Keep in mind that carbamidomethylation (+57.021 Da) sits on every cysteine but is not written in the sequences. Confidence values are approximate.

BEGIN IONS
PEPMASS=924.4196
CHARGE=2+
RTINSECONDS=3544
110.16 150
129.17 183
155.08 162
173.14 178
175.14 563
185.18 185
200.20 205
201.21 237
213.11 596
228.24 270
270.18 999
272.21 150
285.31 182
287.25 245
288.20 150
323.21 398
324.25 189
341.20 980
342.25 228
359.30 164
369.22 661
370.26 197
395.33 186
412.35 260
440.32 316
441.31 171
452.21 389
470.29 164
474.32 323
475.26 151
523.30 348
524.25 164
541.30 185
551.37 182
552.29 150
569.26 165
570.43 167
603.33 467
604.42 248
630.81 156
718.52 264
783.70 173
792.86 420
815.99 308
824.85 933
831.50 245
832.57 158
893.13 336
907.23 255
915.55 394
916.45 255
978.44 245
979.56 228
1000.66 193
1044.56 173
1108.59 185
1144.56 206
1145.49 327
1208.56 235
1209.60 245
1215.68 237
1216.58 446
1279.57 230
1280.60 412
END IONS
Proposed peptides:
1. EAPN[Deamidated]GVATEM[Oxidation]LDEGLER (good, 95%)
Molecular formula: C75H122N20O32S; Theoretical neutral mass: 1846.8255 Da; Intensity explained: 39%; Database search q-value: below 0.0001; Neutral mass: 1846.825 Da; Order not shown by the fragments: E1-A2, P3-G5, T8-E9, L11-D12, G14-E16
Peak labels: a2 at 173.14; y1 at 175.14; b2 at 201.21; a3 at 270.18; y2-NH3 at 287.25; b4-H2O at 395.33; b5-H2O at 452.21; b5 at 470.29; y4 at 474.32; a6 at 541.30; b6-H2O at 551.37; b6 at 569.26; y5 at 603.33; y5 iso1 at 604.42; y6 or y13++ at 718.52; y15++ at 824.85; y7 at 831.50; y7 iso1 at 832.57; p-H2O++ at 915.55; y8 at 978.44; y10 at 1208.56; y11 at 1279.57

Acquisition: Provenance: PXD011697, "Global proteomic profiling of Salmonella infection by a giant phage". Experimental condition: organism: Salmonella enterica serovar Typhimurium; material: cells; medium: M9CA medium with glucose. Peptides were generated by digestion with trypsin. The instrument was Orbitrap Fusion Lumos. Fragment masses are of low resolution, good to about 0.5 m/z.